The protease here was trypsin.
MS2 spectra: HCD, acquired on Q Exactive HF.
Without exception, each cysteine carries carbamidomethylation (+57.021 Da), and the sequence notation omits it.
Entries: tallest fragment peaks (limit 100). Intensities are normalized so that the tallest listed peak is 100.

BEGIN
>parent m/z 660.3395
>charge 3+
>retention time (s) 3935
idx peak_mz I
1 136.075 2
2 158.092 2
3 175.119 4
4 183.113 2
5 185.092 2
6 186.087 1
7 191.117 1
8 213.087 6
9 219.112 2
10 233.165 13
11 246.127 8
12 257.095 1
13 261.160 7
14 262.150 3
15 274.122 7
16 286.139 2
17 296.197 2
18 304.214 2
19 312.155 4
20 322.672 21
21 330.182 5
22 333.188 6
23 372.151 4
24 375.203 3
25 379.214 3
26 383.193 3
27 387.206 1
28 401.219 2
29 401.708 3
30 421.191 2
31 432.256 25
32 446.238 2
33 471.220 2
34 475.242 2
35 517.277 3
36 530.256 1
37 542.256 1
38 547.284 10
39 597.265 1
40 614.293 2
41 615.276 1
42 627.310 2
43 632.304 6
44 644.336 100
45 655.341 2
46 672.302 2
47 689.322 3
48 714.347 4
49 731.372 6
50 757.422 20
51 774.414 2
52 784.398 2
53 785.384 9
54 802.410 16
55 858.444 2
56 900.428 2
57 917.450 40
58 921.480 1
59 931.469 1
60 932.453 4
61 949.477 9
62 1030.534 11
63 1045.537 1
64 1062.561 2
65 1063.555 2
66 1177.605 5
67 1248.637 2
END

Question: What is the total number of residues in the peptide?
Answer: Residues: 18.

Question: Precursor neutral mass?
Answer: (m/z − 1.00728) × 3 = 1977.997 Da.

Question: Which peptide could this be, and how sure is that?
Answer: FLNAADVAFLCLPDVASR (prob. 0.99)

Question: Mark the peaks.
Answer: {"644.34": "y6", "917.45": "y8", "432.26": "y4", "322.67": "y6++", "757.42": "y7", "802.41": "b8", "233.17": "a2", "1030.53": "y9", "547.28": "y5", "949.48": "b9", "785.38": "b8-NH3", "246.13": "int(LC-CO)", "274.12": "int(LC)", "261.16": "b2", "632.30": "b6", "333.19": "y3", "731.37": "b7", "213.09": "int(PD)", "1177.61": "y10", "932.45": "b9-NH3", "714.35": "b7-NH3", "372.15": "int(NAAD)", "175.12": "y1", "312.16": "int(PDV)", "375.20": "b3", "379.21": "y7++", "517.28": "b5", "383.19": "int(PDVA)", "262.15": "y2", "1248.64": "y11", "627.31": "y6-NH3", "446.24": "b4", "421.19": "int(FLC)", "219.11": "int(AF)", "900.43": "y8-NH3", "286.14": "int(ADV)", "784.40": "b8-H2O", "614.29": "b6-H2O", "158.09": "y1-NH3", "185.09": "int(PD-CO)", "1063.56": "b10 M+1", "1062.56": "b10", "774.41": "a8", "387.21": "int(LCL)", "921.48": "a9", "186.09": "int(NA)", "1045.54": "b10-NH3", "931.47": "b9-H2O", "615.28": "b6-NH3", "191.12": "int(AF-CO)", "530.26": "y5-NH3"}

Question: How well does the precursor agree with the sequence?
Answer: Theory gives m/z 660.3400; the error is then -0.8 ppm.

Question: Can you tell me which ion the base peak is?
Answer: m/z 644.336 is y6: the last 6 residues (PDVASR), charge 1+.

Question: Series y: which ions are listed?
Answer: y1, y2, y3, y4, y5, y6, y7, y8, y9, y10 and y11.

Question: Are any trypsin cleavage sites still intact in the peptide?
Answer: None were missed.